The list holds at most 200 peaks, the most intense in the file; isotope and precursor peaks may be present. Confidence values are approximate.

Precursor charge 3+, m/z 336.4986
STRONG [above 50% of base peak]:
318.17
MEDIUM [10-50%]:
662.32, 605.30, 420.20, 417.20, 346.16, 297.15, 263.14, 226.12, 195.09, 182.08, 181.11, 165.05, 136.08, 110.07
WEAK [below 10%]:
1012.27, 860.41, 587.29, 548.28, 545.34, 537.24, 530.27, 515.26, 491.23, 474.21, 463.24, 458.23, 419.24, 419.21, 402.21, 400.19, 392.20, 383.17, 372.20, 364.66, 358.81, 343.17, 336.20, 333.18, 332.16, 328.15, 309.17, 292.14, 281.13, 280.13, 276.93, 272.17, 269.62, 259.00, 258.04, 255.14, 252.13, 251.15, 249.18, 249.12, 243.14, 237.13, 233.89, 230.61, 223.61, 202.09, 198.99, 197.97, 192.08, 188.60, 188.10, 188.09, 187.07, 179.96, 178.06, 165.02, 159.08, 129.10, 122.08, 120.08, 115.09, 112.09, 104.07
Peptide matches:
#1 HAHGGERPF, firm, 99%
Chemical formula: C44H62N16O12; Monoisotopic mass: 1006.4733 Da; Precursor error: +0.7 ppm; Intensity explained: 56%; Cleavages seen: 6 of 8; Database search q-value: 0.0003; Measured neutral mass: 1006.474 Da; Residues whose order the peaks leave open: H1-A2, P8-F9
Peak labels: 263.14 [y(2)] | 419.24 [y(3)] | 548.28 [y(4)] | 605.30 [y(5)] | 662.32 [y(6)] | 400.19 [y(7)^2] | 346.16 [b(3)] | 202.09 [b(4)^2] | 230.61 [b(5)^2] | 402.21 [y(3)-NH3] | 530.27 [y(4)-H2O] | 587.29 [y(5)-H2O] | 328.15 [b(3)-H2O] | 364.66 [b(7)-NH3^2] | 181.11 [a(2)] | 318.17 [a(3)] | 159.08 [int. GE-CO] | 187.07 [int. GE] | 195.09 [int. HG] | 343.17 [int. GER] | 110.07 [Imm-H] | 112.09 [Imm-R-NH3] | 120.08 [Imm-F]

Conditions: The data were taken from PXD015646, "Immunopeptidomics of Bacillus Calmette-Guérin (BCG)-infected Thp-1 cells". Recorded for this sample: organism: Homo sapiens infected with Mycobacterium bovis BCG; strain: THP-1; material: macrophage-like cells (PMA-differentiated); treatment: infection with BCG-GFP; extract: HLA class I-bound peptides (W6/32 immunoprecipitation); fraction: pooled odd HPLC fractions. Measurement was carried out with no protease digestion. Spectra were acquired on Orbitrap Fusion Lumos.